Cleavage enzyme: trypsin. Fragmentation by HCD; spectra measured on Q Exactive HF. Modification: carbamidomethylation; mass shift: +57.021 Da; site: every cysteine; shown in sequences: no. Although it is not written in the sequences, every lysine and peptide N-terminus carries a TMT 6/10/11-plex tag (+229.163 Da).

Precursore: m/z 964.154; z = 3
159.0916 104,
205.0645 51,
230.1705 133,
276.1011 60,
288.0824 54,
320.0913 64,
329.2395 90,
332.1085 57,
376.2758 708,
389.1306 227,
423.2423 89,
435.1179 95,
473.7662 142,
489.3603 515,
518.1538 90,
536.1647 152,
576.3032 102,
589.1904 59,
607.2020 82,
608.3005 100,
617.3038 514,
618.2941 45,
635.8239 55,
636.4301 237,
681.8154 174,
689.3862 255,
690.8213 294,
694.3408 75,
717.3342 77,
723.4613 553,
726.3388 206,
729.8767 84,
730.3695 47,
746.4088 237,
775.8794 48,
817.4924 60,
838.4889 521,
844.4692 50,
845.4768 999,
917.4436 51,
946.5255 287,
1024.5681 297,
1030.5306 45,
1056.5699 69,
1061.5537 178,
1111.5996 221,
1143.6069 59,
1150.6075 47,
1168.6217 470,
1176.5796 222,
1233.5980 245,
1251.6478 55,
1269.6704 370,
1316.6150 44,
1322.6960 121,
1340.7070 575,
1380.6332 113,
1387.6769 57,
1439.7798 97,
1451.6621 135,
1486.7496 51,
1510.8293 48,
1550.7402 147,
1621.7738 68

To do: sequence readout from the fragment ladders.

The precursor ion (m/z 964.154, charge 3+) has a neutral mass of 2889.440 Da.

The y ladder begins at 19.018 (water plus a proton) and is read from the C-terminus:
y1 376.2758: +357.2580 = K(+229.16)
y2 489.3603: +113.0845 = L/I
y3 636.4301: +147.0698 = F
y4 723.4613: +87.0312 = S
y5 838.4889: +115.0276 = D
y6 1024.5681: +186.0792 = W
y7 1111.5996: +87.0315 = S
y8 1168.6217: +57.0221 = G
y9 1269.6704: +101.0487 = T
y10 1340.7070: +71.0366 = A
y11 1439.7798: +99.0728 = V
Interval from the last y ion to the full peptide (MH+): 1450.67 = a stretch that the mass alone does not identify

Beginning at a proton (1.007), read the b ions from the N-terminus:
b1 329.2395: +328.2322 = V with the terminal +229.16
b3 576.3032: +247.0637 = possibly C(+57.02) + S
b4 689.3862: +113.0830 = L/I
b5 746.4088: +57.0226 = G
b6 845.4768: +99.0680 = V
b7 946.5255: +101.0487 = T
b8 1061.5537: +115.0282 = D
b9 1176.5796: +115.0259 = D
b10 1233.5980: +57.0184 = G
b11 1380.6332: +147.0352 = M(+15.99)
b12 1451.6621: +71.0289 = A
b13 1550.7402: +99.0781 = V
b14 1621.7738: +71.0336 = A

These steps get as far as V[gap 247.0637]LGVTDDGM[+15.9949]AVATGSWDSFLK, leaving the gaps open. L stands for leucine or isoleucine, which have the same mass.

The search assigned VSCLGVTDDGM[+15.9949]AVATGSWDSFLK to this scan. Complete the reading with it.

Gap 247.0637 -> SC[+57.0215] (247.063)
Peptide mass: 2889.429 Da (calculated).

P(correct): 99%
Ions assigned:
m/z 159.0916: immonium W
m/z 205.0645: int(GM[+15.9949])
m/z 230.1705: cleaved tag
m/z 276.1011: int(GM[+15.9949]A)
m/z 288.0824: int(DDG)
m/z 320.0913: int(DGM[+15.9949])
m/z 329.2395: b1
m/z 332.1085: int(TDD)
m/z 376.2758: y1
m/z 389.1306: int(TDDG)
m/z 435.1179: int(DDGM[+15.9949])
m/z 489.3603: y2
m/z 576.3032: b3
m/z 636.4301: y3
m/z 689.3862: b4
m/z 723.4613: y4
m/z 746.4088: b5
m/z 838.4889: y5
m/z 845.4768: b6
m/z 946.5255: b7
m/z 1024.5681: y6
m/z 1061.5537: b8
m/z 1111.5996: y7
m/z 1150.6075: y8-H2O
m/z 1168.6217: y8
m/z 1176.5796: b9
m/z 1233.5980: b10
m/z 1251.6478: y9-H2O
m/z 1269.6704: y9
m/z 1322.6960: y10-H2O
m/z 1340.7070: y10
m/z 1380.6332: b11
m/z 1387.6769: b12-CH4SO
m/z 1439.7798: y11
m/z 1451.6621: b12
m/z 1486.7496: b13-CH4SO
m/z 1550.7402: b13
m/z 1621.7738: b14